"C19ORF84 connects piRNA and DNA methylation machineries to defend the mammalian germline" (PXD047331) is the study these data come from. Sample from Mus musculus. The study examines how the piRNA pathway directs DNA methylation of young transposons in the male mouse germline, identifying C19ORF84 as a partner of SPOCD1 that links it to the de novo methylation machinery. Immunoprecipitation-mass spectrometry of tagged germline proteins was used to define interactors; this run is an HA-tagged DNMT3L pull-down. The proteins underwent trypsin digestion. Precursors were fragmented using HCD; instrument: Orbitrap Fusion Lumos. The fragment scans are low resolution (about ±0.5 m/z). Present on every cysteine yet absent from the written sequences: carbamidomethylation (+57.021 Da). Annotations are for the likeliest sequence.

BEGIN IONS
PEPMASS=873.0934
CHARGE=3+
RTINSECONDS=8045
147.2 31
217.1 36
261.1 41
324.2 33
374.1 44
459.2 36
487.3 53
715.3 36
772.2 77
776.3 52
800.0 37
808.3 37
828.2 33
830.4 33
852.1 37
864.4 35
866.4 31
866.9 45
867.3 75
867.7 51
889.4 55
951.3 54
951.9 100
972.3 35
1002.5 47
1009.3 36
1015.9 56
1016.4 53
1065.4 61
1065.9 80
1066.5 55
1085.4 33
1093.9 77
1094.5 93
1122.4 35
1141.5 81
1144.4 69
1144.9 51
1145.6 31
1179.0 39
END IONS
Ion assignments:
y1	147.2
b2	217.1
y6	776.3
b15++	808.3
y22+++	830.4
precursor-H2O+++	867.3
y7	889.4
y8	1002.5
y17++	1015.9
y18++	1065.9
y19++	1094.5
y20++	1144.4
Peptide: ESLTGVDVLREEASEILEEM[+15.9949]SHK
Reliability: 0.99
Modifications: oxidation on M20 | Chemical formula: C109H181N29O43S | Theoretical neutral mass: 2616.2589 Da | Explained intensity: 33% | Bonds covered: 10 of 22 | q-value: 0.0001 | Source protein: Dihydroxyacetone phosphate acyltransferase (Gnpat, P98192) | Residues: 90-112 | Precursor neutral mass: 2616.258 Da